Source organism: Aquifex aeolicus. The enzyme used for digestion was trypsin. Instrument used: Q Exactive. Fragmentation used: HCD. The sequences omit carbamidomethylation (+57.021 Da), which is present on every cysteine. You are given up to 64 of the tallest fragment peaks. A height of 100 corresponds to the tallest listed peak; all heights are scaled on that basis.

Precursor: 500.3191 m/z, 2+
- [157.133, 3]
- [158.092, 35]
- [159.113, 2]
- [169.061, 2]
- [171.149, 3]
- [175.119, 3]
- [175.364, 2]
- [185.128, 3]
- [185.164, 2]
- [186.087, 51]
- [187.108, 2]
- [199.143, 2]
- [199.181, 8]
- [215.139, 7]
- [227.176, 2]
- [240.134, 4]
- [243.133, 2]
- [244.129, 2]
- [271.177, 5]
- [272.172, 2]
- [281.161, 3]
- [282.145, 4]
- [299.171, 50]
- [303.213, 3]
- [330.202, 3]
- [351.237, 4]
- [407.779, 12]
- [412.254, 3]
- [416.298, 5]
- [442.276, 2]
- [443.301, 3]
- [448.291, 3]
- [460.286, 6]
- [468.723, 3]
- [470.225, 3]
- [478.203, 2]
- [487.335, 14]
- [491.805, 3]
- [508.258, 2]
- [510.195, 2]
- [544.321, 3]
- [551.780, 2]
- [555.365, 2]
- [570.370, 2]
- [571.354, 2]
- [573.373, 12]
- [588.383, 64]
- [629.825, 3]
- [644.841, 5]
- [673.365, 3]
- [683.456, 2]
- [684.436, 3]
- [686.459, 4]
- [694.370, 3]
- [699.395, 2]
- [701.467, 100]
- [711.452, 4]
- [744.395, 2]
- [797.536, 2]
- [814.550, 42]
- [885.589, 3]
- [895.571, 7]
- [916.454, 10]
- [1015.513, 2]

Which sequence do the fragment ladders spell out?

The precursor at m/z 500.3191, charge 2+, has a neutral mass of 998.624 Da.

For the y series, read from the C-terminus and start from water plus a proton (19.018):
y2 303.213: +284.195 = a gap, perhaps K + R
y3 416.298: +113.085 = L/I
y4 487.335: +71.037 = A
y5 588.383: +101.048 = T
y6 701.467: +113.084 = L/I
y7 814.550: +113.083 = L/I
y8 885.589: +71.039 = A
From the last y ion up to MH+: 114.04 = N

Stepping through the b ions from the N-terminus, beginning from a proton (1.007):
b2 186.087: +185.080 = a gap, perhaps A + N, or G + Q
b3 299.171: +113.084 = L/I
b4 412.254: +113.083 = L/I

Putting the steps together: NALLTAL<284.195>. This is not a full sequence. Read L as L or I.

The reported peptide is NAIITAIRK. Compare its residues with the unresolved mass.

284.195 = RK (calculated 284.196)
The peptide's calculated mass is 998.624 Da.

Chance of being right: 0.99
Fragment ions: 157.133 -> internal-AI-CO; 158.092 -> a2; 169.061 -> b2-NH3; 185.128 -> internal-AI; 186.087 -> b2; 199.181 -> internal-II-CO; 215.139 -> internal-IT; 227.176 -> internal-II; 271.177 -> a3; 281.161 -> b3-H2O; 282.145 -> b3-NH3; 299.171 -> b3; 303.213 -> y2; 351.237 -> y6++; 407.779 -> y7++; 412.254 -> b4; 416.298 -> y3; 442.276 -> internal-TAIR; 443.301 -> y8++; 487.335 -> y4; 491.805 -> prec-NH3++; 570.370 -> y5-H2O; 571.354 -> y5-NH3; 588.383 -> y5; 683.456 -> y6-H2O; 684.436 -> y6-NH3; 701.467 -> y6; 814.550 -> y7; 885.589 -> y8